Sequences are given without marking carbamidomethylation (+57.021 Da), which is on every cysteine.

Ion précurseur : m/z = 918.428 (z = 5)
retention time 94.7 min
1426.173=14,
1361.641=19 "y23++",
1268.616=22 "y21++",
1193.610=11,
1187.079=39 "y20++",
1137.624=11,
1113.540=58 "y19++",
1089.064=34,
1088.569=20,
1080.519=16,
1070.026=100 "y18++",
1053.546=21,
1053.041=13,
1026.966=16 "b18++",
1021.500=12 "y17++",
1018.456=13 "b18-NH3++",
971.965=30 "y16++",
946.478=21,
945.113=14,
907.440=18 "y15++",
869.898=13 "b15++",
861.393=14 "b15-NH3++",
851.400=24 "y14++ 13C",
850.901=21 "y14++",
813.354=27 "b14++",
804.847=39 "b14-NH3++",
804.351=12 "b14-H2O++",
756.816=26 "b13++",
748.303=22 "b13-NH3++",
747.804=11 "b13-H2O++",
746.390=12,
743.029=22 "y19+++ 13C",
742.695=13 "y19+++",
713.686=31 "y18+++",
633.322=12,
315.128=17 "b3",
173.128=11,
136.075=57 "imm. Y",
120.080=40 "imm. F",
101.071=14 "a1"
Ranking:
  QEGSLCAQHCLNNLLQGEYFSPVELSSIAHQLDEEERMR (highly likely)
Modified residues: only the fixed ones; Protein: Ataxin-3 (ATXN3, P54252); Order taken from the database: Q1-G3, S4-N13, G17-E18, S26-R39

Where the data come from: The sample comes from Homo sapiens. Sample conditions: extract: whole proteome; method: triplex SILAC (light/medium/heavy), basic reversed-phase fractionation, Q Exactive; silac mix: light lenalidomide 1 uM, medium lenalidomide 10 uM, heavy DMSO; fraction: 17. Protease: trypsin. These are HCD spectra.